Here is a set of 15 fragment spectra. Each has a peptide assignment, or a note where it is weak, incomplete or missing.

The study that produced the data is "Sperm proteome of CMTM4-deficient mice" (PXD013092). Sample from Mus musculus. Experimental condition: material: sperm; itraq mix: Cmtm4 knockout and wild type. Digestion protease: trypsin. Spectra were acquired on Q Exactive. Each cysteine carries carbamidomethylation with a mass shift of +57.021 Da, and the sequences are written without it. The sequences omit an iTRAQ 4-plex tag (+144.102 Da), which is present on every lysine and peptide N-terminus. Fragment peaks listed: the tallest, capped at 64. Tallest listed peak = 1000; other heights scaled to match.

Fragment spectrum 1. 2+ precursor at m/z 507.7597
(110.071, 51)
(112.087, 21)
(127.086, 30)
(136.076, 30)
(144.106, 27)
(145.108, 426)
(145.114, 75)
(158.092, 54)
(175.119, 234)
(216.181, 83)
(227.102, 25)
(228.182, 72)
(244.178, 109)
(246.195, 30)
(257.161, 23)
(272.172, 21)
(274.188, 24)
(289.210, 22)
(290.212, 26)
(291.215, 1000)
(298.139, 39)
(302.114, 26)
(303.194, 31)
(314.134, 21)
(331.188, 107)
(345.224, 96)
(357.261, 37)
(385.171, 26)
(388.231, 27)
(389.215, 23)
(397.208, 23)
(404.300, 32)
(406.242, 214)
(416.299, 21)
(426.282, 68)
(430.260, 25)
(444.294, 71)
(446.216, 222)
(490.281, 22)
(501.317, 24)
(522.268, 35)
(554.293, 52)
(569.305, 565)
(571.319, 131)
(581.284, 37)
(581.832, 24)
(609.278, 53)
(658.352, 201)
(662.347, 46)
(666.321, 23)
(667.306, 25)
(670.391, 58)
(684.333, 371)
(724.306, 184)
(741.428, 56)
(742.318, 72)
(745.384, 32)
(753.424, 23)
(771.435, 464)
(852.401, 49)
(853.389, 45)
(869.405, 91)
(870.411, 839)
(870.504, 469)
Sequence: none found

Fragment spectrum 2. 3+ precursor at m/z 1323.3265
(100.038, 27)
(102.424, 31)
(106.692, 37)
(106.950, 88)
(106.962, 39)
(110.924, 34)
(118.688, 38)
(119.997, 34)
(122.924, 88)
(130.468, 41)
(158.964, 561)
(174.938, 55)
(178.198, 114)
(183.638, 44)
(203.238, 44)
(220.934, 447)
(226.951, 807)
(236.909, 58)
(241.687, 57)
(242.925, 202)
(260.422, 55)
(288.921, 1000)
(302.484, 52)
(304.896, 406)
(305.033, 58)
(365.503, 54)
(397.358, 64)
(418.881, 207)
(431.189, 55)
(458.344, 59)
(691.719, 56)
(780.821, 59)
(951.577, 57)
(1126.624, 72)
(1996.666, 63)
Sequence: no reliable match

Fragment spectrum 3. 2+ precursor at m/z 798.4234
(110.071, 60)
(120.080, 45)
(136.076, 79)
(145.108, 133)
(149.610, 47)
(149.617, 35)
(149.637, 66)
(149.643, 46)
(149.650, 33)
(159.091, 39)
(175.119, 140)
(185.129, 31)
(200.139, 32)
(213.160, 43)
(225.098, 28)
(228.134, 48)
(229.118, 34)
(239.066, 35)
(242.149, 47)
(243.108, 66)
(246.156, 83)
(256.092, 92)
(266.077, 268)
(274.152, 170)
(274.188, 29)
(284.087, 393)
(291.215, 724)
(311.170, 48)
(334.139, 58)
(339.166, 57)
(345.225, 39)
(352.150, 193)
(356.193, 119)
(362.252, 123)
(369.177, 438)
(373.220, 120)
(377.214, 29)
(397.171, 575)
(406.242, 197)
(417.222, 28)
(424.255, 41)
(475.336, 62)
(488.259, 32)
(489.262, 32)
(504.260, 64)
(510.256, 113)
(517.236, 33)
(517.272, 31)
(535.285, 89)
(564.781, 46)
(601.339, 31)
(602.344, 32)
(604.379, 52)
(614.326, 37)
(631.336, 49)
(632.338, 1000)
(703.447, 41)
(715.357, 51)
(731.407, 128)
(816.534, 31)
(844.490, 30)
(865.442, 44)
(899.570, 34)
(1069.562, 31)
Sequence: unidentified

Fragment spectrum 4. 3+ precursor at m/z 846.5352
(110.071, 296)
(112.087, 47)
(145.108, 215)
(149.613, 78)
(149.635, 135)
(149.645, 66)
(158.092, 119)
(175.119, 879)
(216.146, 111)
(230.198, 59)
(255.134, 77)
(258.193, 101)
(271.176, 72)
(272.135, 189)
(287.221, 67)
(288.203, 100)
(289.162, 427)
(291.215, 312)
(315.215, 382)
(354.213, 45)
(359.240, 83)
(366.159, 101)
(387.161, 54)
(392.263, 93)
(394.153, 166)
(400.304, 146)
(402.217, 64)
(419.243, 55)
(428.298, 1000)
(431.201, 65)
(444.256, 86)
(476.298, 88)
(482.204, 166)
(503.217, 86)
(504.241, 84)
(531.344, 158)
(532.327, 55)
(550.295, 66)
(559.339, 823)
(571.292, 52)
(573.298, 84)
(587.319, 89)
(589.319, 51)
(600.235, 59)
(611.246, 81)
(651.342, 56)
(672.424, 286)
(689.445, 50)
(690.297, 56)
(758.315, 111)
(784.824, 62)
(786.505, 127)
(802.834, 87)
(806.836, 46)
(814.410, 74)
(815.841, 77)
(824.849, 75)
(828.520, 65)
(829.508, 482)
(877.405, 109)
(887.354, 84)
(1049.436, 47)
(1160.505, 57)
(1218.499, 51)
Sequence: not identified

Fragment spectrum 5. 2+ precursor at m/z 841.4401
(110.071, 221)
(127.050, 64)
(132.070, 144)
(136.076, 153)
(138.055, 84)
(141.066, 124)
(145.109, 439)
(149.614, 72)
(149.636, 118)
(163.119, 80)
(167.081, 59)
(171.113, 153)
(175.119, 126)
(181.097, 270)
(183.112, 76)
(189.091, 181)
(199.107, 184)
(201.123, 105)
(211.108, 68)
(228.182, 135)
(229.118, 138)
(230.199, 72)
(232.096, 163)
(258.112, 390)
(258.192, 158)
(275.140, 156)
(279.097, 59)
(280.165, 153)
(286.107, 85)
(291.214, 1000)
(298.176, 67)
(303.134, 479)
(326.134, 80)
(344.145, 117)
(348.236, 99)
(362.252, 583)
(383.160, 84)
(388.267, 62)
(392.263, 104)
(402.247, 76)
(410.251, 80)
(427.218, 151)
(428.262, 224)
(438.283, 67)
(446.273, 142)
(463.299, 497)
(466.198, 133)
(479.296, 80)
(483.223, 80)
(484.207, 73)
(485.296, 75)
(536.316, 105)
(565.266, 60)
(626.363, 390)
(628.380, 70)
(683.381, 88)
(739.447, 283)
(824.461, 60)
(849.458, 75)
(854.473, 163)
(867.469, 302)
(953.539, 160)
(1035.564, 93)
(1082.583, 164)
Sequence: no confident match

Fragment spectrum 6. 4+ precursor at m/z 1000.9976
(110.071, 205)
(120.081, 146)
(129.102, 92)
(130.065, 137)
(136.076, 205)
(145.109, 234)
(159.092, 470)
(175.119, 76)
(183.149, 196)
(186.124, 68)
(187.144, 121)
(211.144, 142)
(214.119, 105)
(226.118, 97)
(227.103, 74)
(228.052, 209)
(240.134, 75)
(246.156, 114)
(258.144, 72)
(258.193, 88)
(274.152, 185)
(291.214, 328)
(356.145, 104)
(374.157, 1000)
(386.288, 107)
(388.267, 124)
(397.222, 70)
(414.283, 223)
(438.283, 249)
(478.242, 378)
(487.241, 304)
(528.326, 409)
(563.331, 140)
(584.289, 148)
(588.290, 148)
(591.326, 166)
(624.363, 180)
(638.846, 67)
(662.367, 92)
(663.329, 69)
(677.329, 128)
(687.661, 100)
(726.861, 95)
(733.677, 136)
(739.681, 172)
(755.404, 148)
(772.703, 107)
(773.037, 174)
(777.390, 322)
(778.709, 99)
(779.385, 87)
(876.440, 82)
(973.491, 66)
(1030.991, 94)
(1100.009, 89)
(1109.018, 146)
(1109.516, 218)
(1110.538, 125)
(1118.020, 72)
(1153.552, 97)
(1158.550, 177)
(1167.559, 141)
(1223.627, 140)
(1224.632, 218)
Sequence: none found

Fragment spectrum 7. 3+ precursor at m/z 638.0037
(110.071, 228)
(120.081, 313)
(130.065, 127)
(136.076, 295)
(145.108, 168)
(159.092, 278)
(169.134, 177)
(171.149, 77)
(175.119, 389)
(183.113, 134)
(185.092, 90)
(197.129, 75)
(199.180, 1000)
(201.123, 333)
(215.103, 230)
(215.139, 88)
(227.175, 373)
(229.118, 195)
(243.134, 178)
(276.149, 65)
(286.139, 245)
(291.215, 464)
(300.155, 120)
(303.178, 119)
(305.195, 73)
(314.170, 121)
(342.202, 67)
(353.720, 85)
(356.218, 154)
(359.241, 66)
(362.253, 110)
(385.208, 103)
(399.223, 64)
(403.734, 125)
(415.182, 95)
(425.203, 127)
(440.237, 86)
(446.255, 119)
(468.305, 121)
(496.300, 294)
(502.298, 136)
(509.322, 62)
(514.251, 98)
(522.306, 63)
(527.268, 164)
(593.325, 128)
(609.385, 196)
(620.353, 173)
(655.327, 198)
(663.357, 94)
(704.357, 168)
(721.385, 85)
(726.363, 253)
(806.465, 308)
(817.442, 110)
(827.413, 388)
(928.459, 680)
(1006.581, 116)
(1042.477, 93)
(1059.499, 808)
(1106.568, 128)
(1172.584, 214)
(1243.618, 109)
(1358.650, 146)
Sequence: none found

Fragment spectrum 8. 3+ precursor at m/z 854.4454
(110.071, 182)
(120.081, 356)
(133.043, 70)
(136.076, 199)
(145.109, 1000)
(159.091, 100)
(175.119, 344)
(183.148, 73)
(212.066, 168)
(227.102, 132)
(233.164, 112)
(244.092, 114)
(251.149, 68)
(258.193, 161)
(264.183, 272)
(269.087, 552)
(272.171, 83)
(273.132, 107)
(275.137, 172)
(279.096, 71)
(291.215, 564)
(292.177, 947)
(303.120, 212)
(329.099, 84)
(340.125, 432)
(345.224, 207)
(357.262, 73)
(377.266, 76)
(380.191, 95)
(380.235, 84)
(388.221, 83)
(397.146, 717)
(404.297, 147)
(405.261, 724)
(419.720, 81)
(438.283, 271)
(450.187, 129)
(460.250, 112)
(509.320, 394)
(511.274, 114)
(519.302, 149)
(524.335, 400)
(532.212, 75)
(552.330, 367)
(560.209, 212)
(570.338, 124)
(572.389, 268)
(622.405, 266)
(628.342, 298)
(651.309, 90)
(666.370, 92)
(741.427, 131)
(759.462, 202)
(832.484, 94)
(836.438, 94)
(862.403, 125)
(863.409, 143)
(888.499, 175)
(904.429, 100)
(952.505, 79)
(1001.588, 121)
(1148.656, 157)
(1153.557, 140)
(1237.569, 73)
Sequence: no confident match

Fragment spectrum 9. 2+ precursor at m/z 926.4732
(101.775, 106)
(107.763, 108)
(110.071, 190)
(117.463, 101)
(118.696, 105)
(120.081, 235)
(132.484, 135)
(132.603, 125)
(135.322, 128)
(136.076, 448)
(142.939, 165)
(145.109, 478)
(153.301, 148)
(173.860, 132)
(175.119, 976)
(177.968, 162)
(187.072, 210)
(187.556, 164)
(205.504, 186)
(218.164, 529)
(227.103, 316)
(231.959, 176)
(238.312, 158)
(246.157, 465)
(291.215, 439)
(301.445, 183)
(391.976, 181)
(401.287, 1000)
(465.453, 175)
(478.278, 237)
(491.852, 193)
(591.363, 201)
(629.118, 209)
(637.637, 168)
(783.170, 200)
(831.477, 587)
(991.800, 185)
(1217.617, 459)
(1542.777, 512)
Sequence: none found

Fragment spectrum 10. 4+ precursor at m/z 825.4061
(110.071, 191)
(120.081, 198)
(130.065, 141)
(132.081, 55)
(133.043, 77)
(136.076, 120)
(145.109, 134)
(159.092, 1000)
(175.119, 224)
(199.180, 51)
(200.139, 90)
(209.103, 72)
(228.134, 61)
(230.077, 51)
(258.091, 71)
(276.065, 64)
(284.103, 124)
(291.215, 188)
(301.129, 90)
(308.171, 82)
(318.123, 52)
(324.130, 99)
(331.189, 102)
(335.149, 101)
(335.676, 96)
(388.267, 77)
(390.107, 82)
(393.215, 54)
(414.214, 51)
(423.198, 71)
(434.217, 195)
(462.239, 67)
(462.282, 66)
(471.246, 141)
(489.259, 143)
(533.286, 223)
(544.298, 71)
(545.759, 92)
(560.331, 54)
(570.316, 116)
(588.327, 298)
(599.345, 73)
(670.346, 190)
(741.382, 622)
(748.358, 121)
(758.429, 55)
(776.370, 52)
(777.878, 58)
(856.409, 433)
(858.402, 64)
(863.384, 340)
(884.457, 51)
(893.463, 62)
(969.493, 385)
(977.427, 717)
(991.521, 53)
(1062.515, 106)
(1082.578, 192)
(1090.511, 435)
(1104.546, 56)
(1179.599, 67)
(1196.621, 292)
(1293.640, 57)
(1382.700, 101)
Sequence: no reliable match

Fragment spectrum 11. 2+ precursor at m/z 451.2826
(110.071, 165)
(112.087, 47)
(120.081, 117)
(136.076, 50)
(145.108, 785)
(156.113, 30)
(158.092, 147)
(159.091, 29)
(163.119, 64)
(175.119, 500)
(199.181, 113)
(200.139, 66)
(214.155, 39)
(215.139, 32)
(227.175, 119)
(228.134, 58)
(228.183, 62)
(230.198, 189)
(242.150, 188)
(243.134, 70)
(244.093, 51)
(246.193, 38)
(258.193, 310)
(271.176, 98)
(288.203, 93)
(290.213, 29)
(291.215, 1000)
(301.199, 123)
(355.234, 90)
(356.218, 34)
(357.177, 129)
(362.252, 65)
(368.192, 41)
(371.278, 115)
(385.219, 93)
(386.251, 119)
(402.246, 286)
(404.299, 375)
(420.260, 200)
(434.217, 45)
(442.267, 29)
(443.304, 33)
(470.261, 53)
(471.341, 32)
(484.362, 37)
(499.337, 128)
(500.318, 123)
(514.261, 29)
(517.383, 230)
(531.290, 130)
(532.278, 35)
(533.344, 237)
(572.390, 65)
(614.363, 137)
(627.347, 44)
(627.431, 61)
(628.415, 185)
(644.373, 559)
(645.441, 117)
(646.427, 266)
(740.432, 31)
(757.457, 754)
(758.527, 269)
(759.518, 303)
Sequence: IIGADLR, probability 45%
Ion assignments: R-NH3 immonium at 112.09 | tag ion at 145.11 | y1-NH3 at 158.09 | y1 at 175.12 | a1 at 230.20 | internal IGA at 242.15 | internal GAD at 244.09 | b1 at 258.19 | y2-NH3 at 271.18 | y2 at 288.20 | internal IGAD at 357.18 | b2 at 371.28 | y3-H2O at 385.22 | a4 at 471.34 | b4 at 499.34 | y5-NH3 at 514.26 | y5 at 531.29 | b5 at 614.36 | y6-NH3 at 627.35 | y6 at 644.37

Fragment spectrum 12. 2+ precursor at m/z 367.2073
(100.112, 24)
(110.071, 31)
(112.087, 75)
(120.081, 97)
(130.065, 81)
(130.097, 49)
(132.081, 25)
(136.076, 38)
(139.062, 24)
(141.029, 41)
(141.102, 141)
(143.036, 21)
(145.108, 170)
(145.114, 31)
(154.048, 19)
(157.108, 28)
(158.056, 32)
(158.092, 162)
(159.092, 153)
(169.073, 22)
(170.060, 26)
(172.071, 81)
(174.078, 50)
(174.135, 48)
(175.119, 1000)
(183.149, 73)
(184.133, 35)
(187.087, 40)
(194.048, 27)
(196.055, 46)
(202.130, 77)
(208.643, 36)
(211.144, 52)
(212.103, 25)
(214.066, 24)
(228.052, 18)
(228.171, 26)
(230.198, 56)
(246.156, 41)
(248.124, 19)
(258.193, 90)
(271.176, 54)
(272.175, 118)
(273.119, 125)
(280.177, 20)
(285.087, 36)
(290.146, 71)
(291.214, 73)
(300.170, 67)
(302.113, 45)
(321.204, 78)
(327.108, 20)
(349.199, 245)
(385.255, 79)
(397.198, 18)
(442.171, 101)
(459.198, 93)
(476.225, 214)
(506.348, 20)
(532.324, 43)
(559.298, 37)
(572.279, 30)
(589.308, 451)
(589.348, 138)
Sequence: no peptide assigned

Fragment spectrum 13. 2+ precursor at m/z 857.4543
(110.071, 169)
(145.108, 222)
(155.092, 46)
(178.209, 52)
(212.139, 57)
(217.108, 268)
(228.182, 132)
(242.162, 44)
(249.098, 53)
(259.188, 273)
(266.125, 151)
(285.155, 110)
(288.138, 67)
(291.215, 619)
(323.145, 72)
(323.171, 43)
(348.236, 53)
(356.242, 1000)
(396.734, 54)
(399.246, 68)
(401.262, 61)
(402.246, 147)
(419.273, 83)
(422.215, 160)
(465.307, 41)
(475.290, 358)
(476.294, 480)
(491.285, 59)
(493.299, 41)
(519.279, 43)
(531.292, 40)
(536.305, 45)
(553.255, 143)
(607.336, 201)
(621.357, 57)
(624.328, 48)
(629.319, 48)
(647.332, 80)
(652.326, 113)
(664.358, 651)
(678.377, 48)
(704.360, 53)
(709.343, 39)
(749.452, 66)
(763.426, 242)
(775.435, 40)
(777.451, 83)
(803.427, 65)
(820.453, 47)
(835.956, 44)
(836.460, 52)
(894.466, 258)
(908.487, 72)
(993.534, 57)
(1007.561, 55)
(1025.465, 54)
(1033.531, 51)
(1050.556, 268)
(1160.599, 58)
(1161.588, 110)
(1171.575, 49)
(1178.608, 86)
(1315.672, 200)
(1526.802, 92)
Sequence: not identified

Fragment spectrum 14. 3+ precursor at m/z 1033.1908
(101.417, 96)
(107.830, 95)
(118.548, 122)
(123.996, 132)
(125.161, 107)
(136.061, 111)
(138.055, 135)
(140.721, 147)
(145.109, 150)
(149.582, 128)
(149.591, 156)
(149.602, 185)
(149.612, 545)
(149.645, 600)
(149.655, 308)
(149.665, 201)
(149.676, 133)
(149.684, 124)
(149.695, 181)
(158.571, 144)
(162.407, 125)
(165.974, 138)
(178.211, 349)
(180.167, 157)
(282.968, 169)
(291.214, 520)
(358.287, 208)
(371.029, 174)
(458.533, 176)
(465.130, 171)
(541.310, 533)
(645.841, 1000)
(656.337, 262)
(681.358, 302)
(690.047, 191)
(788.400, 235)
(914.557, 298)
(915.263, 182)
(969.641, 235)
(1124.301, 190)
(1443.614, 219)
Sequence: no reliable match

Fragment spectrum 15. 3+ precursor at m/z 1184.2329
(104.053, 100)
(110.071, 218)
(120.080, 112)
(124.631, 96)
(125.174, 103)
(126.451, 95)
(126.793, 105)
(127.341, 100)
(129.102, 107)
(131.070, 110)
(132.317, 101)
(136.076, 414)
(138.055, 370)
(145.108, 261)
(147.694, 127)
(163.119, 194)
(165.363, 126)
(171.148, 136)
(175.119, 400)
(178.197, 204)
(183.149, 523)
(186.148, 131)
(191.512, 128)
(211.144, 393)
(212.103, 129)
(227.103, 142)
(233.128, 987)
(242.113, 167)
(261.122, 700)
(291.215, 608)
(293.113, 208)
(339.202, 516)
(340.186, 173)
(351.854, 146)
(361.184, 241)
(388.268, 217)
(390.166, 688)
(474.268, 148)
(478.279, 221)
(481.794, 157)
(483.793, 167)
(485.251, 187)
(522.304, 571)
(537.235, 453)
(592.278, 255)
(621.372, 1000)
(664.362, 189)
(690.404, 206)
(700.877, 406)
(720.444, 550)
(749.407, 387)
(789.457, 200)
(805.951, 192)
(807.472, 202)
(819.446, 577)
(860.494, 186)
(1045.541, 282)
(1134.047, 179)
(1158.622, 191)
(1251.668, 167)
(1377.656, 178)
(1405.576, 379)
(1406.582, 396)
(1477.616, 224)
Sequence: no confident match